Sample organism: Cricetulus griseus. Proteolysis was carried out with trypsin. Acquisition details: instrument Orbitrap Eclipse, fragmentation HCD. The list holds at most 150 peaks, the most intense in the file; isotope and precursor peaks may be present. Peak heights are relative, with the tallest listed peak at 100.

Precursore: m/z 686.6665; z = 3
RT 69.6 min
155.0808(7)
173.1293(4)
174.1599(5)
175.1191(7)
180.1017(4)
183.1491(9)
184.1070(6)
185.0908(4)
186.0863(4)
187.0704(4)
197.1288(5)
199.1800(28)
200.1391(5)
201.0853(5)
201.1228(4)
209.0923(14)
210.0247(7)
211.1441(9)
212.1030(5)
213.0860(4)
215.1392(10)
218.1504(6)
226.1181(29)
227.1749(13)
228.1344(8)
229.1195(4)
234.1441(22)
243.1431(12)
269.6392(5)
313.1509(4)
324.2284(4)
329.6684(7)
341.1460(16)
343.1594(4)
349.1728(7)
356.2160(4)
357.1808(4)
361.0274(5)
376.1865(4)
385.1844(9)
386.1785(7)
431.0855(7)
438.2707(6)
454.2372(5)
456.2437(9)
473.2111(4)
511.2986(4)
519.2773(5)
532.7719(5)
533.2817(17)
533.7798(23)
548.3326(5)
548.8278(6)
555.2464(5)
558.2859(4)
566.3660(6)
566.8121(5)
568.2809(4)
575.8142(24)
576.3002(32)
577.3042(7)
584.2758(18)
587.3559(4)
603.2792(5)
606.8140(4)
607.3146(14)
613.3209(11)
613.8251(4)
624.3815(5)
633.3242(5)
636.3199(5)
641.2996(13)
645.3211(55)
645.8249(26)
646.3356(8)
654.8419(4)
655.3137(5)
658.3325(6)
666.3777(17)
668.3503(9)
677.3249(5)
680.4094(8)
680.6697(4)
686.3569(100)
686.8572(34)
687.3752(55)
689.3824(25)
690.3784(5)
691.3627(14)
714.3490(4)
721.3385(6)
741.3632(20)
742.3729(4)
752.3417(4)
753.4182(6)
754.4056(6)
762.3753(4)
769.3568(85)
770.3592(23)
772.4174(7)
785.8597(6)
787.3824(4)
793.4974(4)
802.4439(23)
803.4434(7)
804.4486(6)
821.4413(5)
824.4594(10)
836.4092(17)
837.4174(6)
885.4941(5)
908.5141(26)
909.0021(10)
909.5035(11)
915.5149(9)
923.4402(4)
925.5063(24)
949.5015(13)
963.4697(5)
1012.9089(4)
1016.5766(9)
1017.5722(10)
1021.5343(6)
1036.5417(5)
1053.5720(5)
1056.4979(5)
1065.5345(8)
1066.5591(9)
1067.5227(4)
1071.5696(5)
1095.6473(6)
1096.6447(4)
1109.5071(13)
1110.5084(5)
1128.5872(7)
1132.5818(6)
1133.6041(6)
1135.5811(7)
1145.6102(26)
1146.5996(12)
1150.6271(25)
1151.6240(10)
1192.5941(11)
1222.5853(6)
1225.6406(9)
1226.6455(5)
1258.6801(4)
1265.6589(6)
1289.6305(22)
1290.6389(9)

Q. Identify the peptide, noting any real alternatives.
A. NRDPTGQPGGELM[Oxidation]LGGIDSK
Match confidence: secure

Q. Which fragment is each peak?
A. 234.1441 [y2], 349.1728 [y3], 519.2773 [y5], 576.3002 [y6], 689.3824 [y7], 836.4092 [y8], 949.5015 [y9], 1135.5811 [y11], 568.2809 [y11²⁺], 1192.5941 [y12], 1289.6305 [y13], 645.3211 [y13²⁺], 386.1785 [b3], 584.2758 [b5], 641.2996 [b6], 769.3568 [b7], 385.1844 [b7²⁺], 923.4402 [b9], 1109.5071 [b11], 555.2464 [b11²⁺], 1222.5853 [b12], 558.2859 [y6-H2O], 772.4174 [y8-CH4SO], 1071.5696 [y11-CH4SO], 1128.5872 [y12-CH4SO], 1225.6406 [y13-CH4SO], 613.3209 [y13-CH4SO²⁺], 636.3199 [y13-H2O²⁺], 963.4697 [y19-H2O²⁺], 752.3417 [b7-NH3], 603.2792 [b12-NH3²⁺], 741.3632 [a7], 680.6697 [parent-H2O³⁺], 212.1030 [int. PGG], 228.1344 [int. LGG], 341.1460 [int. PGGE], 343.1594 [int. GGID], 577.3042 [y6 isotope], 613.8251 [y13-CH4SO²⁺ isotope], 645.8249 [y13²⁺ isotope], 742.3729 [a7 isotope], 770.3592 [b7 isotope], 837.4174 [y8 isotope], 1110.5084 [b11 isotope], 1226.6455 [y13-CH4SO isotope], 1290.6389 [y13 isotope]

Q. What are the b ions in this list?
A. b3, b5, b6, b7, b9, b11 and b12.